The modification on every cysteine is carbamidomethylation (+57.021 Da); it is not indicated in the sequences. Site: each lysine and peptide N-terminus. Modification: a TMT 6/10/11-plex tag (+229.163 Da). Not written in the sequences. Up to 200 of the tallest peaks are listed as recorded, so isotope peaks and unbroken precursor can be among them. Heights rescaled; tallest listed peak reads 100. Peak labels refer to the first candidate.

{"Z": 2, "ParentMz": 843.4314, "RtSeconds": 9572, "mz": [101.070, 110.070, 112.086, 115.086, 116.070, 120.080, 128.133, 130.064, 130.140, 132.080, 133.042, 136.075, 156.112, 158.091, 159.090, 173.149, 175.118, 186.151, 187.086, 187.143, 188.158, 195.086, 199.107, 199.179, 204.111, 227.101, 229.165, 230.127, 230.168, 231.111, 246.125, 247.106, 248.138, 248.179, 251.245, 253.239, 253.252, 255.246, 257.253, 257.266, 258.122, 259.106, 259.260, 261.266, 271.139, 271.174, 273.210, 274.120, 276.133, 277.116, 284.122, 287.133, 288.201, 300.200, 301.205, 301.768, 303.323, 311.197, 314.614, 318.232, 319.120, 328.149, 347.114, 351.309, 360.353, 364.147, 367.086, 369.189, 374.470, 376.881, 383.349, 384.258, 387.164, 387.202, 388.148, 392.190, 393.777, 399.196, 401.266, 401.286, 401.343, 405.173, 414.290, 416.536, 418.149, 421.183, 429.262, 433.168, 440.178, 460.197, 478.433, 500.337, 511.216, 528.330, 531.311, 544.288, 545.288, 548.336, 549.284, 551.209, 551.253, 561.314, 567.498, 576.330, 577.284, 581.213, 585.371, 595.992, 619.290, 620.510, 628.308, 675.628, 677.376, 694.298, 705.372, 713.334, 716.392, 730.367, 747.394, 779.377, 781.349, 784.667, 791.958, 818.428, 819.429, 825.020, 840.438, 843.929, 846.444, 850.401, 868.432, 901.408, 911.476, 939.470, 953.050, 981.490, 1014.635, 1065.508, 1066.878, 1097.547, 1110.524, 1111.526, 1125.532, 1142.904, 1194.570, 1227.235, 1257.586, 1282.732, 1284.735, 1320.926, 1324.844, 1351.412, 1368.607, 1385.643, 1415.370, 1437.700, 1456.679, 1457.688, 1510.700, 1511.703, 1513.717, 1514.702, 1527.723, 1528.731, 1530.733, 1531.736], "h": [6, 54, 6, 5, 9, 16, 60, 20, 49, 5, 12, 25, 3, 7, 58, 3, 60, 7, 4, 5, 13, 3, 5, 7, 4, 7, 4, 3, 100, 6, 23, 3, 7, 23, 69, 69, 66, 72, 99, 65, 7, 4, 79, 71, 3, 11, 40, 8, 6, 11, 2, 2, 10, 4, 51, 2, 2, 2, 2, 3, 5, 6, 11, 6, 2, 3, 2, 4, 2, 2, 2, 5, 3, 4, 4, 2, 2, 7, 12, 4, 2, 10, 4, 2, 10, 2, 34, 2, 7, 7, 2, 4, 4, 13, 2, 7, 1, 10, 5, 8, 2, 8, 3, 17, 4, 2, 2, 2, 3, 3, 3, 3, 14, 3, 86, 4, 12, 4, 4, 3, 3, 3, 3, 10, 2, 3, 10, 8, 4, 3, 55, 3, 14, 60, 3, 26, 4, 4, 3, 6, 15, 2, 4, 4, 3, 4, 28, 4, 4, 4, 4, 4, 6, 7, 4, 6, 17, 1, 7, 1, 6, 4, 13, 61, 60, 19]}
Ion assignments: [(175.12, "y(1) +R"), (288.20, "y(2) +I"), (401.29, "y(3) +L"), (561.31, "y(4) +C"), (747.39, "y(5) +W"), (818.43, "y(6) +A"), (981.49, "y(7) +Y"), (1110.52, "y(8) +E"), (301.21, "b(1) +A"), (429.26, "b(2) +Q"), (576.33, "b(3) +F"), (705.37, "b(4) +E"), (868.43, "b(5) +Y"), (939.47, "b(6) +A"), (158.09, "y(1)-NH3"), (271.17, "y(2)-NH3"), (384.26, "y(3)-NH3"), (544.29, "y(4)-NH3"), (730.37, "y(5)-NH3"), (273.21, "a(1)"), (401.27, "a(2)"), (548.34, "a(3)"), (677.38, "a(4)"), (840.44, "a(5)"), (911.48, "a(6)"), (364.15, "int(EYA)"), (387.16, "int(QFE-H2O)"), (387.20, "int(CLI)"), (405.17, "int(QFE)"), (418.15, "int(AWC)"), (421.18, "int(YAW)"), (440.18, "int(FEY)"), (460.20, "int(WCL)"), (511.22, "int(FEYA)"), (581.21, "int(YAWC)"), (101.07, "imm(Q)"), (112.09, "imm(R-NH3)"), (120.08, "imm(F)"), (133.04, "imm(C(cam))"), (136.08, "imm(Y)"), (159.09, "imm(W)"), (230.17, "intact tag"), (128.13, "tag reporter"), (130.14, "tag reporter"), (545.29, "y(4)-NH3 iso1"), (819.43, "y(6) iso1"), (1111.53, "y(8) iso1")]
Putative peptide: AQFEYAWCLIR (confidence 0.99)
Molecular formula: C76[13C]4H117N18[15N]O19S
Calculated mass: 1684.8598 Da
Matched intensity: 42%
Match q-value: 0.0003

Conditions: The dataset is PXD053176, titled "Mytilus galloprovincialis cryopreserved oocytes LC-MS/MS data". Origin (species): Mytilus galloprovincialis. Recorded for this sample: material: oocytes; multiplexed conditions: seawater control, DMSO 1.5 M, ethylene glycol 1.5 M, each cryoprotectant with flash freezing or monitored slow freezing; fraction: 7. The protein sample was treated with trypsin for digestion. Recorded on LTQ Orbitrap Elite.